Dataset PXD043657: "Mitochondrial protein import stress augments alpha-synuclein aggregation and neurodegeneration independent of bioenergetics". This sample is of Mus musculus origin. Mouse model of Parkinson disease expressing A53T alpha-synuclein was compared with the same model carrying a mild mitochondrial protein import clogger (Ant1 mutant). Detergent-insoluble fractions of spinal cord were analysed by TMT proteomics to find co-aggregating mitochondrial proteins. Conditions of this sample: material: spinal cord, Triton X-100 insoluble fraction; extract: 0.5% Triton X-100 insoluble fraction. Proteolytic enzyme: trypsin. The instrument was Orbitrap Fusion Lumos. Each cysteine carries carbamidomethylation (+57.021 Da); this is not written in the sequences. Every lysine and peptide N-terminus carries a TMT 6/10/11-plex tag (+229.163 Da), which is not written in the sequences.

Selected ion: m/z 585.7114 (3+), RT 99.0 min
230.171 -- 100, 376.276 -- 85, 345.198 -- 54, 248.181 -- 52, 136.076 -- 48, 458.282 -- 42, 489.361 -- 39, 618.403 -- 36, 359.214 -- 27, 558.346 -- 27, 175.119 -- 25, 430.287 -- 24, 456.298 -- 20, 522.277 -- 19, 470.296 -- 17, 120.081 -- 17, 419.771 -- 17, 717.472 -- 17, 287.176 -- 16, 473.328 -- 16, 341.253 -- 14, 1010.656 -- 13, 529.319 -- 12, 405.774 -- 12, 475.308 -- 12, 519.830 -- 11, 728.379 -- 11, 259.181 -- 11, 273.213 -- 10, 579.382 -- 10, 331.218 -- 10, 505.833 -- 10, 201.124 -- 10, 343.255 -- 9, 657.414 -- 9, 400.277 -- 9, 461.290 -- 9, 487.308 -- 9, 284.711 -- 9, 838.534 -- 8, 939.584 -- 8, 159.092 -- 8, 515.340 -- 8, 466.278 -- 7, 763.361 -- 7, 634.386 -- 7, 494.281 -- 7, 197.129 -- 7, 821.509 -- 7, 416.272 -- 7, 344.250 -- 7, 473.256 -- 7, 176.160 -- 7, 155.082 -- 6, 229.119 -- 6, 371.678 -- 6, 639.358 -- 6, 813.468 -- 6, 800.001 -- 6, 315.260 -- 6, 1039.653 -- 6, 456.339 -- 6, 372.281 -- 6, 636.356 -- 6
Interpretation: RPILETVVEIK (confidence 99%)
Matched intensity: 34%; Protein match: Disks large homolog 2 (Dlg2, Q91XM9); Residues: 185-195; Taxon: Mus musculus
Ions assigned:
- y1, 376.276
- y2, 489.361
- y3, 618.403
- y4, 717.472
- b5, 838.534
- b5²⁺, 419.771
- b6, 939.584
- b6²⁺, 470.296
- b7²⁺, 519.830
- b3-NH3, 579.382
- b5-NH3, 821.509
- b6-H2O²⁺, 461.290
- cleaved tag, 230.171